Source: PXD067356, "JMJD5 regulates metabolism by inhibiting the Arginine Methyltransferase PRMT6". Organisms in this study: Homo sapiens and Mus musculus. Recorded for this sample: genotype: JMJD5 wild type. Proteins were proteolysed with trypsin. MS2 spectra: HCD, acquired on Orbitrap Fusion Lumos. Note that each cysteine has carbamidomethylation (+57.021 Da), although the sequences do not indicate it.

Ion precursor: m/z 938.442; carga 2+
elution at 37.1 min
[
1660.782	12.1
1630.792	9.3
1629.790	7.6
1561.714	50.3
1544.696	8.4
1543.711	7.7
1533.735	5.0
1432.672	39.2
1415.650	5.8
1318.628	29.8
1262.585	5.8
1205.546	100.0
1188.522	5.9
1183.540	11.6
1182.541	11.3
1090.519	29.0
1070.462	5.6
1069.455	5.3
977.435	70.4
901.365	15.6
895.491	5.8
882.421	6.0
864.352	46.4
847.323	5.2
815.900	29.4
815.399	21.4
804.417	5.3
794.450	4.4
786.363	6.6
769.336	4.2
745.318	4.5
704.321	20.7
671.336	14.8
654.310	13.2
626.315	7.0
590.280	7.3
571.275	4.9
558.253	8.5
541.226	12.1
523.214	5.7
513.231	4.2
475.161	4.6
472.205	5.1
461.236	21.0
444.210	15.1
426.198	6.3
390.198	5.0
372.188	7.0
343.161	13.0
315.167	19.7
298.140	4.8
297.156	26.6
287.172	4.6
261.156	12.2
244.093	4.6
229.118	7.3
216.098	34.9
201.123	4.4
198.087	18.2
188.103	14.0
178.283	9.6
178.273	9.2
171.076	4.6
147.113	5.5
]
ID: NTVENIDILCNEAENK, 99%
Elemental formula: C76H126N22O31S
Monoisotopic mass: 1874.8680 Da
Share of listed intensity explained: 79%
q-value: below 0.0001
From protein: Breast cancer type 2 susceptibility protein (BRCA2, P51587)
Position in protein: 3164-3179
Taxon: Homo sapiens
Order not fixed by the main ion series: N1-T2
Peak annotations: [(147.113, "y1"), (261.156, "y2"), (390.198, "y3"), (461.236, "y4"), (590.280, "y5"), (704.321, "y6"), (864.352, "y7"), (977.435, "y8"), (1090.519, "y9"), (1205.546, "y10"), (1318.628, "y11"), (1432.672, "y12"), (1561.714, "y13"), (1660.782, "y14"), (216.098, "b2"), (315.167, "b3"), (444.210, "b4"), (558.253, "b5"), (671.336, "b6"), (786.363, "b7"), (1415.650, "b12"), (372.188, "y3-H2O"), (847.323, "y7-NH3"), (1188.522, "y10-NH3"), (1543.711, "y13-H2O"), (1544.696, "y13-NH3"), (198.087, "b2-H2O"), (297.156, "b3-H2O"), (298.140, "b3-NH3"), (426.198, "b4-H2O"), (541.226, "b5-NH3"), (654.310, "b6-NH3"), (769.336, "b7-NH3"), (882.421, "b8-NH3"), (188.103, "a2"), (287.172, "a3"), (201.123, "int(TV)"), (229.118, "int(VE)"), (244.093, "int(EN)"), (343.161, "int(VEN)"), (472.205, "int(ENID)"), (475.161, "int(CNEA)")]